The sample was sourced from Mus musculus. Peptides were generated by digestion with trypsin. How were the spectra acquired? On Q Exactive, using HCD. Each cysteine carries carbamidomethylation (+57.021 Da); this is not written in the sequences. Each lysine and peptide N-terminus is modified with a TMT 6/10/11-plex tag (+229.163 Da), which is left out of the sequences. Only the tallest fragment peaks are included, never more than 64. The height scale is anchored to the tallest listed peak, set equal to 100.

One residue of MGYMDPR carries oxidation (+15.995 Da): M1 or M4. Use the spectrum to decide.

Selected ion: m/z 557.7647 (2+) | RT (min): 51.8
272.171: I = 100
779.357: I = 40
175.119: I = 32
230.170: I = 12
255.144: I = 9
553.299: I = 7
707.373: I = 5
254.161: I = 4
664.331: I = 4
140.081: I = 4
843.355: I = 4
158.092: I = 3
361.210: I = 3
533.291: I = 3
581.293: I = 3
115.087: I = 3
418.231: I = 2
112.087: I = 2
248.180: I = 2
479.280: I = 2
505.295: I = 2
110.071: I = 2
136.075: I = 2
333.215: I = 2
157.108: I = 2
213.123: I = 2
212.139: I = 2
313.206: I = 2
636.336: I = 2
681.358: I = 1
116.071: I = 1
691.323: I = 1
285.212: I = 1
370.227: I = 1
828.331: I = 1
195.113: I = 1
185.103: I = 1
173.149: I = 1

M4 fits b1 at 361.210, b2 at 418.231 and b3 at 581.293; the alternative, M1, fails to. Site = M4; peptide = MGYM(ox)DPR.

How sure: 0.99
Ion assignments: 272.171 -> y2 | 779.357 -> b5-CH4SO | 175.119 -> y1 | 230.170 -> intact tag | 255.144 -> y2-NH3 | 553.299 -> a3 | 254.161 -> y2-H2O | 664.331 -> b4-CH4SO | 843.355 -> b5 | 158.092 -> y1-NH3 | 361.210 -> b1 | 581.293 -> b3 | 418.231 -> b2 | 112.087 -> immonium R-NH3 | 136.075 -> immonium Y | 333.215 -> a1 | 157.108 -> y1-H2O